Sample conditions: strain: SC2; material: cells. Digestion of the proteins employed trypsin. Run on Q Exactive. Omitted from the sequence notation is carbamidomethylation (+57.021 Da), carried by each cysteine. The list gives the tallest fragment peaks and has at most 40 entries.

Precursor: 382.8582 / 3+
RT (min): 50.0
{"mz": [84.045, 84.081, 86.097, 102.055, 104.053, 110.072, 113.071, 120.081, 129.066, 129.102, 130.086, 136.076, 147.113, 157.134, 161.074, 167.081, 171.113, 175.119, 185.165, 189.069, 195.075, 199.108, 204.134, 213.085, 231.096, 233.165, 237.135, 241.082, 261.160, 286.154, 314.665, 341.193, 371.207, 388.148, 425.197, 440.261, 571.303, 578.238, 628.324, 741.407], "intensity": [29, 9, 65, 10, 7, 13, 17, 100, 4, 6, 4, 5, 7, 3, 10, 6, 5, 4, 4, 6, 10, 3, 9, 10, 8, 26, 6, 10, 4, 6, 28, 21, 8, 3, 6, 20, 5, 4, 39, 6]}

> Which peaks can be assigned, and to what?
y1: 147.113
y2: 204.134
y3: 341.193
y4: 440.261
y5: 571.303
y5^2: 286.154
y6: 628.324
y6^2: 314.665
y7: 741.407
y7^2: 371.207
y1-H2O: 129.102
y1-NH3: 130.086
b2-H2O: 241.082
b3-H2O: 388.148
a1: 102.055
a2: 231.096
internal GM-CO: 161.074
internal LG: 171.113
internal GM: 189.069
internal FL-CO: 233.165
internal VH: 237.135
internal FL: 261.160
internal GMVH: 425.197
immonium E-H2O: 84.045
immonium K-NH3: 84.081
immonium L/I: 86.097
immonium M: 104.053
immonium H: 110.072
immonium F: 120.081

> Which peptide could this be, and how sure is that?
EEFLGMVHGK
Est. probability: 99%
Next best: none found